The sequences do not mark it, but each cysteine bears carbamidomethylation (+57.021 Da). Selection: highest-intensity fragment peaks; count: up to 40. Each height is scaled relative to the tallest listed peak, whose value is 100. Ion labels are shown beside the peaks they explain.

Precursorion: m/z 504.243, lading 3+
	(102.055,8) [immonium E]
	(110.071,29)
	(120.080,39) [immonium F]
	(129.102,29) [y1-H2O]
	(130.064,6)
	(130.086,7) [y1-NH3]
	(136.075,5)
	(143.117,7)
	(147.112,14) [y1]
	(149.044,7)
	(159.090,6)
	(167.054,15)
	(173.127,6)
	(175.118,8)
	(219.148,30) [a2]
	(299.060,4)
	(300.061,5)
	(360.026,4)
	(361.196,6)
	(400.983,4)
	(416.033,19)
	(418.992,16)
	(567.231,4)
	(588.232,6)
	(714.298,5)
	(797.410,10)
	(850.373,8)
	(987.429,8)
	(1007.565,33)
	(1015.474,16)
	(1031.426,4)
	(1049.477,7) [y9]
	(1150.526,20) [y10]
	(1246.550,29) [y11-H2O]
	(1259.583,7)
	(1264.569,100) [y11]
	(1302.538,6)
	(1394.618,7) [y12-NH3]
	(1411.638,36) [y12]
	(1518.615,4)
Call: VFNTTERDEQGSK
Confidence in the match: probable, 90%
Elemental formula: C62H99N19O25 | Theoretical neutral mass: 1509.7059 Da | Explained intensity: 56% | Cleavages seen: 5 of 12 | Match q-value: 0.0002 | Precursor neutral mass: 1509.707 Da | Stretches of unproven order: T5-S12

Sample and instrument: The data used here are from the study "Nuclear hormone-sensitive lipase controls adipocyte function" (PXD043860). The sample is from Homo sapiens. Cleaved with trypsin. Spectra were acquired on Q Exactive. These are deconvoluted peaks, so an ion of higher charge, the precursor included, can appear at its 1+ m/z.